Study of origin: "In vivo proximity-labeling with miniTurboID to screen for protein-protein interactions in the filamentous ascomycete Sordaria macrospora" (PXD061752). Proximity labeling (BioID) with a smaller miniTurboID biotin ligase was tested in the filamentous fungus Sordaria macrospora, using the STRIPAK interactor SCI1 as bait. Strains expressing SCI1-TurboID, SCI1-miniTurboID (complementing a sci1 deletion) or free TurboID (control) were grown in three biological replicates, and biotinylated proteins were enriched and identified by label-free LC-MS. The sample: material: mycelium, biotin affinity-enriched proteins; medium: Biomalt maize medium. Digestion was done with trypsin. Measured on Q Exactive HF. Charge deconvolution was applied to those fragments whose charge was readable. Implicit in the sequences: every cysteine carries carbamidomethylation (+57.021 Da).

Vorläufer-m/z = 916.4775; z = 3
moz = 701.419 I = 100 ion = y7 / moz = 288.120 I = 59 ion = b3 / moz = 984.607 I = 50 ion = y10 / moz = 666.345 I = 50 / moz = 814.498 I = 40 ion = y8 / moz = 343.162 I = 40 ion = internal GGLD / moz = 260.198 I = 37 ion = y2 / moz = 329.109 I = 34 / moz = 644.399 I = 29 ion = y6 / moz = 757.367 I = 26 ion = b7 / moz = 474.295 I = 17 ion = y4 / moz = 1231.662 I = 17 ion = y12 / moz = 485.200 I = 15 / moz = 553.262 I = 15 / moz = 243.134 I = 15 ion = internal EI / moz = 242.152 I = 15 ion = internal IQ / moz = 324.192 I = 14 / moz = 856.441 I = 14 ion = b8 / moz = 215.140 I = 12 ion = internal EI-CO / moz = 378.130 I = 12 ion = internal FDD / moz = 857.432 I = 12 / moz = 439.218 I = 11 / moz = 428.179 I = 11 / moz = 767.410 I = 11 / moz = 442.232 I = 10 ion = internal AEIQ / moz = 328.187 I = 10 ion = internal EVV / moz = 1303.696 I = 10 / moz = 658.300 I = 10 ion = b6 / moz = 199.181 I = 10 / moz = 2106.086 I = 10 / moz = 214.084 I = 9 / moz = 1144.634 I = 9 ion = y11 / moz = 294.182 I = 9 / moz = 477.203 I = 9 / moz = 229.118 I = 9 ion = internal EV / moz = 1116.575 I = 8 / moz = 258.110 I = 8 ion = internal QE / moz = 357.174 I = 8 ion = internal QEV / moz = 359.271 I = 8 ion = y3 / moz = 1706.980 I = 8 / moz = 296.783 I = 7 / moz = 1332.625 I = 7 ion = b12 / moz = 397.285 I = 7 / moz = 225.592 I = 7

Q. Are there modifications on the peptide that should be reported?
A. Modifications to report: none.

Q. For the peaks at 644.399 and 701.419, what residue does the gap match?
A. The spacing comes out at 57.020. That corresponds to glycine (G), residue mass 57.021.

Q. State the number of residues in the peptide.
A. Number of residues: 26.

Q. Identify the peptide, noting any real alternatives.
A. SAEIQEVVFDDVIASCGLLGGLDVIK (high)

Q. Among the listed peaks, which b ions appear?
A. b3, b6, b7, b8 and b12.